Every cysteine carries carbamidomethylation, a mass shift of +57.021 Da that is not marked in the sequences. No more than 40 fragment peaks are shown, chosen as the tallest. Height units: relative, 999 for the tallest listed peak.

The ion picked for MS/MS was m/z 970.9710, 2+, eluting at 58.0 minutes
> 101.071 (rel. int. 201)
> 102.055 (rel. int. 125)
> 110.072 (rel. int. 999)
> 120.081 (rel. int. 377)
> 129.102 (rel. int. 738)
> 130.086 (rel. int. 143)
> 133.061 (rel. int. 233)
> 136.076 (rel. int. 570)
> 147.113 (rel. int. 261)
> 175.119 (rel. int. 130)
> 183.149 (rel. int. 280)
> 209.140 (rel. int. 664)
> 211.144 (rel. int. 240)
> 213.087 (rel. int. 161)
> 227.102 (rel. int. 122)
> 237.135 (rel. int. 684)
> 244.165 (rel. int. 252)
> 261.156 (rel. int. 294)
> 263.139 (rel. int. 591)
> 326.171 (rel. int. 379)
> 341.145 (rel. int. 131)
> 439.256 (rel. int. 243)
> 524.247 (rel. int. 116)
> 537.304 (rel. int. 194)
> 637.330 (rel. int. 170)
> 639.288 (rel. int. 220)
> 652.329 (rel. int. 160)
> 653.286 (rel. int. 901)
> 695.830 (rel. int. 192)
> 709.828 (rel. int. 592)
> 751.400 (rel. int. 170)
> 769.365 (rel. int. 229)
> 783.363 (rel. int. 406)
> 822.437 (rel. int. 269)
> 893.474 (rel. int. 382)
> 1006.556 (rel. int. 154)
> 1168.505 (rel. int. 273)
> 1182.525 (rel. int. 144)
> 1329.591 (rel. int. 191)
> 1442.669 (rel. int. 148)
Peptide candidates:
  HVSEAICNEQHLFLPF	99%
Modified residues: only the fixed ones
Calculated mass: 1939.9251 Da
Intensity explained: 52%
Bonds covered: 8 of 15
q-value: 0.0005
Measured neutral mass: 1939.927 Da
Stretches of unproven order: H1-V2, S3-A5, C7-Q10, P15-F16
Labelled peaks: y2 at 263.139, b2 at 237.135, b5 at 524.247, b6 at 637.330, b10 at 1168.505, b11^2 at 653.286, b12^2 at 709.828, b13^2 at 783.363, a2 at 209.140, int LP-28 at 183.149, int LP at 211.144, imm Q at 101.071, imm E at 102.055, imm H at 110.072, imm F at 120.081

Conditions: The sample was digested using trypsin. The data come from Q Exactive HF-X.